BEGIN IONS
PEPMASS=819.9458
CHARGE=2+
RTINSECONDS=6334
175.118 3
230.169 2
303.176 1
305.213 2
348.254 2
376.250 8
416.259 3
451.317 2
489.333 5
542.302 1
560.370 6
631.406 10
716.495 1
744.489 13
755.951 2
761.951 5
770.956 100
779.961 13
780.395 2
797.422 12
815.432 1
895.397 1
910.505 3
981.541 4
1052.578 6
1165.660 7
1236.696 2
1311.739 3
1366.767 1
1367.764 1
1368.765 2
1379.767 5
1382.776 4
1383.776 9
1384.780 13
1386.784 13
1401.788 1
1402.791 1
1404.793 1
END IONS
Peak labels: y1 at 175.118; y2 at 303.176; y3 at 416.259; y8 at 895.397; b1 at 376.250; b2 at 489.333; b3 at 560.370; b4 at 631.406; b5 at 744.489; y5-H3PO4 at 542.302; y8-H3PO4 at 797.422; y9-H3PO4 at 910.505; y10-H3PO4 at 981.541; y11-H3PO4 at 1052.578; y12-H3PO4 at 1165.660; a1 at 348.254; a5 at 716.495; parent-H3PO4(2+) at 770.956; intact tag at 305.213
What it could be: {"[TMTpro]-ALAALPSAGS[Phospho]LQR": 0.80, "[TMTpro]-ALAALPS[Phospho]AGSLQR": 0.15}
Measured neutral mass: 1637.877 Da

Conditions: Protease: trypsin. The method of fragmentation was HCD.